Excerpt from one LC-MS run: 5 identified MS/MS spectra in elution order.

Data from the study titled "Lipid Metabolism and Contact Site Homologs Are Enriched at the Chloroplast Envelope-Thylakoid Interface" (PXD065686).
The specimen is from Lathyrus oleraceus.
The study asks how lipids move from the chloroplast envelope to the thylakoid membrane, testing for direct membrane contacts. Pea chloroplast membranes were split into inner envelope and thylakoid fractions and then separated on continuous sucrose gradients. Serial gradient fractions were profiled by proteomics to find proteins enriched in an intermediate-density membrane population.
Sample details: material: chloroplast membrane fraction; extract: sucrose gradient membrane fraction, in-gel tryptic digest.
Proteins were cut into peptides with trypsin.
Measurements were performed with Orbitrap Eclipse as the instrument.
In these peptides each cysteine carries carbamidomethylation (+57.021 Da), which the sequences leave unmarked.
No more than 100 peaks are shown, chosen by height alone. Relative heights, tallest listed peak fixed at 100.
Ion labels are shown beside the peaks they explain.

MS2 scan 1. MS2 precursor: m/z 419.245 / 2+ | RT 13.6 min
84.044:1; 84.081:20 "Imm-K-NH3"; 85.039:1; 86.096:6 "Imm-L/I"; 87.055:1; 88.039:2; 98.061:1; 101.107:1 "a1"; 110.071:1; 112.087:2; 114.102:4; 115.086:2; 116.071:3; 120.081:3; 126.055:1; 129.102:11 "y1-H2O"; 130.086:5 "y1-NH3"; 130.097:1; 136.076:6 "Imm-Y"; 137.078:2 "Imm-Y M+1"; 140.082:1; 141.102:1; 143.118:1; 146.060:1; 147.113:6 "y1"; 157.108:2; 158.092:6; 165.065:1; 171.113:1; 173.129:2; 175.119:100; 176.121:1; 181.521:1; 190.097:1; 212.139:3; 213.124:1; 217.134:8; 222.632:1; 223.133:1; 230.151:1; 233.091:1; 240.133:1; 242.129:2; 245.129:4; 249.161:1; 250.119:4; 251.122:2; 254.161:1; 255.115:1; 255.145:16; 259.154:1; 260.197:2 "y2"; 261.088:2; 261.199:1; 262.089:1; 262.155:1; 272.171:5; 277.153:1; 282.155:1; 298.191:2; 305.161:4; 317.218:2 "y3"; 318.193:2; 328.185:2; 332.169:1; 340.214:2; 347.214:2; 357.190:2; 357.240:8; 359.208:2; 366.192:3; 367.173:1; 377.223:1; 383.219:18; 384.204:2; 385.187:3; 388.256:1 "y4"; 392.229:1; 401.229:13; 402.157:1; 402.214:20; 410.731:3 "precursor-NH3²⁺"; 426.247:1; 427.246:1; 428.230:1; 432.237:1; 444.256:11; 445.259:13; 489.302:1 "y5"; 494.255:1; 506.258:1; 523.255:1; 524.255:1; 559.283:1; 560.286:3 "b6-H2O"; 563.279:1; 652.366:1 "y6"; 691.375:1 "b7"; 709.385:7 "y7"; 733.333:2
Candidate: KGYTAGLK (0.90)

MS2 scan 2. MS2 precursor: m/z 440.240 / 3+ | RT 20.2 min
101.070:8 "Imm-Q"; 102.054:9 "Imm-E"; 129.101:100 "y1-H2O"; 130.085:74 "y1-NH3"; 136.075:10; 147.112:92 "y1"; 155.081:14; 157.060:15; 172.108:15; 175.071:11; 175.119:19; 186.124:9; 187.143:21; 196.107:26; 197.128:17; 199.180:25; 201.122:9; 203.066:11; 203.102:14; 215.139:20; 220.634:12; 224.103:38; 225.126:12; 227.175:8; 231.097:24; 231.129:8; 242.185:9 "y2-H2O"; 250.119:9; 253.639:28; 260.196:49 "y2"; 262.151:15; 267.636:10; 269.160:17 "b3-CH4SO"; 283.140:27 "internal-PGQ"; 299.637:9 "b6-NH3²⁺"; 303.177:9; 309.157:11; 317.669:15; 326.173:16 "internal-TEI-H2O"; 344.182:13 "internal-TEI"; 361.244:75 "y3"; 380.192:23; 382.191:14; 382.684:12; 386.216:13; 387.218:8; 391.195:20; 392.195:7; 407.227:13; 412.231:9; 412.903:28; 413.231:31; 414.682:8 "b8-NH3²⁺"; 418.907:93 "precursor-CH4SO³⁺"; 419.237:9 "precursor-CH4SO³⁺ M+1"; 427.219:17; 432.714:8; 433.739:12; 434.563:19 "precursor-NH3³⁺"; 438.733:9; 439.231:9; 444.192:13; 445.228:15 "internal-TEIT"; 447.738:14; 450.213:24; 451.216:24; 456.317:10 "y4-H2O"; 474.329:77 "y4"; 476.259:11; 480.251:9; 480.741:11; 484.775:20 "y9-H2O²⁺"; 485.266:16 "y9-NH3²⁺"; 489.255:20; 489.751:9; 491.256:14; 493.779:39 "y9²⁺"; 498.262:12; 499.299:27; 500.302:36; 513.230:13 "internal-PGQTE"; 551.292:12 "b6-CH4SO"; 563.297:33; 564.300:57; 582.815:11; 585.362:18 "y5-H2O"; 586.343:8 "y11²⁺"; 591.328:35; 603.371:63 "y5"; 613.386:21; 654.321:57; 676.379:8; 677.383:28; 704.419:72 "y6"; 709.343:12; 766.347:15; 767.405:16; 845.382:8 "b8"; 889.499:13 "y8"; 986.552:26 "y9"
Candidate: M(+15.99)GKPGQTEITLK (0.99)

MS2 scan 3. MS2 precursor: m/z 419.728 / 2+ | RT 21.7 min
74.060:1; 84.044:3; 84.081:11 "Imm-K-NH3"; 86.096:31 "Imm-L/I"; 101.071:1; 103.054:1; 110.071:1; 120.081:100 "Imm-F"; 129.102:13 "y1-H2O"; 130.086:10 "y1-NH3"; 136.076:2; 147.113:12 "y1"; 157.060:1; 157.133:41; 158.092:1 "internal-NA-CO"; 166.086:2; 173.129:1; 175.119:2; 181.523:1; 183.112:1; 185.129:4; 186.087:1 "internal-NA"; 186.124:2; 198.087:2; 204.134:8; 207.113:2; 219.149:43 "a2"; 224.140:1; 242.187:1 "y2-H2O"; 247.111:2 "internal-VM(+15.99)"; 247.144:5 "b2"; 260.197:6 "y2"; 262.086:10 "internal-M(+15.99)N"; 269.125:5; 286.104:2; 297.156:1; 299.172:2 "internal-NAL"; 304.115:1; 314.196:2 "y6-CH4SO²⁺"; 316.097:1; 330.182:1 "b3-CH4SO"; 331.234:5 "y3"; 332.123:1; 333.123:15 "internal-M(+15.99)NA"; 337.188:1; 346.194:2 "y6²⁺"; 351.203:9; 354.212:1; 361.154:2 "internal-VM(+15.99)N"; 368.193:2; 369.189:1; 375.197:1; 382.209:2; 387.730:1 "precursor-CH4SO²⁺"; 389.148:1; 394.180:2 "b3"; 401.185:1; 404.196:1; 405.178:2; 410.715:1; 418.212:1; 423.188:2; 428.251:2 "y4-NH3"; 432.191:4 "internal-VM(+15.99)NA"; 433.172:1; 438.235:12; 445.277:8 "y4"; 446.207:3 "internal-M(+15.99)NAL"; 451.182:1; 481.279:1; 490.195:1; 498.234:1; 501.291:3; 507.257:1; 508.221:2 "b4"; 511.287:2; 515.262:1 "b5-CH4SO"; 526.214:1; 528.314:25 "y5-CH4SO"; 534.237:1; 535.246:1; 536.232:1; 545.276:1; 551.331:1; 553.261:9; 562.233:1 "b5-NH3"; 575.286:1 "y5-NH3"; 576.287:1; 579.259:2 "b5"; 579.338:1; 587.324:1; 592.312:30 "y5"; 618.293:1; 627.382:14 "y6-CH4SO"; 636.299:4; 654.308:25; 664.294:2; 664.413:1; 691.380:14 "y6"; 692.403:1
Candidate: FVM(+15.99)NALK (0.99)
Likely also present: AITDSFGK, 2+, precursor 419.72. Ions: b2 185.129, y2 204.134, y3 351.203, y4 438.235, y5 553.261, y6 654.308

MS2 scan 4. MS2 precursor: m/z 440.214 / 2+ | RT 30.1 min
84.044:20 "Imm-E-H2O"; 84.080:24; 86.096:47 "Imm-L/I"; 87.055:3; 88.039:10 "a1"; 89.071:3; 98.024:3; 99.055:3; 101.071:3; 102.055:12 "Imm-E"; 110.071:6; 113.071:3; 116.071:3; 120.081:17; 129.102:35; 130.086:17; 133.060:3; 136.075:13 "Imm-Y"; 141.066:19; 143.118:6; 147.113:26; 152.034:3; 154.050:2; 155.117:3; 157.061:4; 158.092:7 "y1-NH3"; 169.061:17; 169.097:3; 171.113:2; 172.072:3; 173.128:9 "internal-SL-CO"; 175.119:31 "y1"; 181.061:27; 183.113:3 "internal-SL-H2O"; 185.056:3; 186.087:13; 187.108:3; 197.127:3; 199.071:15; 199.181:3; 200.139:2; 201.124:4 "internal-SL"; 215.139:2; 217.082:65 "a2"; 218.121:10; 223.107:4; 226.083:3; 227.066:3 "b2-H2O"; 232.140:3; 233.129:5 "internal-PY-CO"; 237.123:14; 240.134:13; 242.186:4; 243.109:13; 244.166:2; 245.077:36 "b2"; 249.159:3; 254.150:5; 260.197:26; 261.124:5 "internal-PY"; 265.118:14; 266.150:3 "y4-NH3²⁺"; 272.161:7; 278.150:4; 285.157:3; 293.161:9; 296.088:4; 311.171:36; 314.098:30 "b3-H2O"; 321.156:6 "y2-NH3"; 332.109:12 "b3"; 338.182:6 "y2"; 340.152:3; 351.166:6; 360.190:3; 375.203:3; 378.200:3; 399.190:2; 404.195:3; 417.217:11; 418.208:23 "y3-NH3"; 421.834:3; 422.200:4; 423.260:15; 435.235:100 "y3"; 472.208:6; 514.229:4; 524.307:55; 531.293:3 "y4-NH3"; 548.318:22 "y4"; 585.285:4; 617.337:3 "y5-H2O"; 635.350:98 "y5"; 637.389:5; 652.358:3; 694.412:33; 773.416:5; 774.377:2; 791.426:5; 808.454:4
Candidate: DESLPYR (0.99)
Likely also present: ANGITYLK, 2+, precursor 440.25. Ions: y1 147.113, b2 186.087, b3 243.109, y2 260.197, y3 423.260, y4 524.307, y5 637.389, y6 694.412, y7 808.454

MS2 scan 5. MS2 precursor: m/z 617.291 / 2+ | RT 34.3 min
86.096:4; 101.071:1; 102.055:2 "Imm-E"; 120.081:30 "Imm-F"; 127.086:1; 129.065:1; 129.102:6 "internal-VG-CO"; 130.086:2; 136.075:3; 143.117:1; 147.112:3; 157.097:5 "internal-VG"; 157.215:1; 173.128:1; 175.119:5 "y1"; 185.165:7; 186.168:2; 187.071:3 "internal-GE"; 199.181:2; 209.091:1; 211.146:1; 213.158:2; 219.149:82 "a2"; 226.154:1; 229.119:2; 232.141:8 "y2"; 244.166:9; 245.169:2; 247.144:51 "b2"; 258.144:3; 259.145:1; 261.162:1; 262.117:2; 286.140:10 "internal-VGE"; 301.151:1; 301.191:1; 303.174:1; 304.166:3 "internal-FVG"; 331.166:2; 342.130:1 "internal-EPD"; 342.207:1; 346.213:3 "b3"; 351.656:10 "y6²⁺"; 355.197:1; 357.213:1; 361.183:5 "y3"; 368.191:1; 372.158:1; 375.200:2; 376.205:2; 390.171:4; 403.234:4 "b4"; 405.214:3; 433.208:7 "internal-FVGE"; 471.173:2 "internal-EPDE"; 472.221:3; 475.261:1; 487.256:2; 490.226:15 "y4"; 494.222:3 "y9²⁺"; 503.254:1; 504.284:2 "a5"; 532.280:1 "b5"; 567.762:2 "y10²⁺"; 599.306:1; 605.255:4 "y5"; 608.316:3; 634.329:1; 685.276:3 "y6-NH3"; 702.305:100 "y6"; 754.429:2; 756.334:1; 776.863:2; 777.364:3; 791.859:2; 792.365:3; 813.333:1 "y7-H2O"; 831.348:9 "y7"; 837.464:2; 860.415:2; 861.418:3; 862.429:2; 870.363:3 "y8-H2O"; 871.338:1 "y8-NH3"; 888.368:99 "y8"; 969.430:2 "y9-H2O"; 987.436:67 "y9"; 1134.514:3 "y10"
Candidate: VFVGEPDEEGR (0.99)